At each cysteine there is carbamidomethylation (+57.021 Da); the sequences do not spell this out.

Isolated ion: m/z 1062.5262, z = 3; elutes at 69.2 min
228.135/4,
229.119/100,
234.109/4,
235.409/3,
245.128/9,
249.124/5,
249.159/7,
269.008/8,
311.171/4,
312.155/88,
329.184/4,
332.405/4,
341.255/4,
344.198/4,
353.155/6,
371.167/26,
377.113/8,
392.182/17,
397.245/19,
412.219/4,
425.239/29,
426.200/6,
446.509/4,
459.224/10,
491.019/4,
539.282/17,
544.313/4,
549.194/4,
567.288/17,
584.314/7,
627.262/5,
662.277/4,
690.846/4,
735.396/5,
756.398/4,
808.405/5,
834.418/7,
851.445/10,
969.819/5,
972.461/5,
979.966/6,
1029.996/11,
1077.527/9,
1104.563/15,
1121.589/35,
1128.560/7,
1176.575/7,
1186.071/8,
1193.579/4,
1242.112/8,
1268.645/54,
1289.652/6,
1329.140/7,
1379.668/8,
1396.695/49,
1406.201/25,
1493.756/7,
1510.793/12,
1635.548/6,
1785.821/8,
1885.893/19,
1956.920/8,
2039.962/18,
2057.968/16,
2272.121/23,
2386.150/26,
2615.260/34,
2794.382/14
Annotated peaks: 234.109 is y2 +TN; 371.167 is y3 +H; 567.288 is y5 +PV; 851.445 is y7 +QR; 1121.589 is y10 +GNV; 1268.645 is y11 +F; 1396.695 is y12 +Q; 1885.893 is y16; 1956.920 is y17 +A; 2057.968 is y18 +T; 2272.121 is y20 +TL; 2386.150 is y21 +N; 1193.579 is y21(2+); 229.119 is b2 +VE; 353.155 is y3-H2O; 834.418 is y7-NH3; 1104.563 is y10-NH3; 1379.668 is y12-NH3; 2039.962 is y18-H2O; 1077.527 is y19-NH3(2+); 228.135 is int(IN); 245.128 is int(FP); 311.171 is int(INT-H2O); 312.155 is int(PVD); 329.184 is int(INT); 344.198 is int(FPV); 377.113 is int(TCD); 425.239 is int(PVDI); 459.224 is int(FPVD); 539.282 is int(PVDIN)
Top candidate: VEFPVDINTLTATCDIQFGNVQRPVHTN
Confidence: high
Modified residues: only the fixed ones; Share of listed intensity explained: 68%; Termini: one end was not made by the enzyme; Residues the ladder does not order: V1-E2, F3-I7, T9-L10, T13-I16, G19-V21, Q22-R23, P24-V25, T27-N28

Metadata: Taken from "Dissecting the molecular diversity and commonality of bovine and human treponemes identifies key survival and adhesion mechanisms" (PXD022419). Proteolysis: trypsin. Instrument | Q Exactive.